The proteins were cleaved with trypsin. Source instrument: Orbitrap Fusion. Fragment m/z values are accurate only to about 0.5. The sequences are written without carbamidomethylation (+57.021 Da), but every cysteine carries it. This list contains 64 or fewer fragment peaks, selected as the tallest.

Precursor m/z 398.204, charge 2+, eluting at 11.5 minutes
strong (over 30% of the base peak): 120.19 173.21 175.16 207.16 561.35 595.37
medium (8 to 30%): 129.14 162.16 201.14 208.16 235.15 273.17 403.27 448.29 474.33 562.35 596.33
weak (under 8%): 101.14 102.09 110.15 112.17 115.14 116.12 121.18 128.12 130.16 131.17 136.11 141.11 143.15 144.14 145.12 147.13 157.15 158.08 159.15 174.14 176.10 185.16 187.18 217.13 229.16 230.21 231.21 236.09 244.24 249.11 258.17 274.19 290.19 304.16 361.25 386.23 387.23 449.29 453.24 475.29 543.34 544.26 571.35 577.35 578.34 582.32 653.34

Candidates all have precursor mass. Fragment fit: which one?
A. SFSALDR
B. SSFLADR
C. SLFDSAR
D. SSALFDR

Choice A (SFSALDR). Matches among the b and y ions: 6 for A, 4 for B, 4 for C and 2 for D.

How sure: 0.99
Fragment ions:
- a2, 207.16
- y5, 561.35
- imm. F, 120.19
- y1, 175.16
- y5+i, 562.35
- y4, 474.33
- b2, 235.15
- y3, 403.27
- y2-NH3, 273.17
- y1-NH3, 158.08
- b3-H2O, 304.16
- y3-NH3, 386.23
- y2, 290.19
- y5-H2O, 543.34
- y4+i, 475.29
- y1-H2O, 157.15
- b2-H2O, 217.13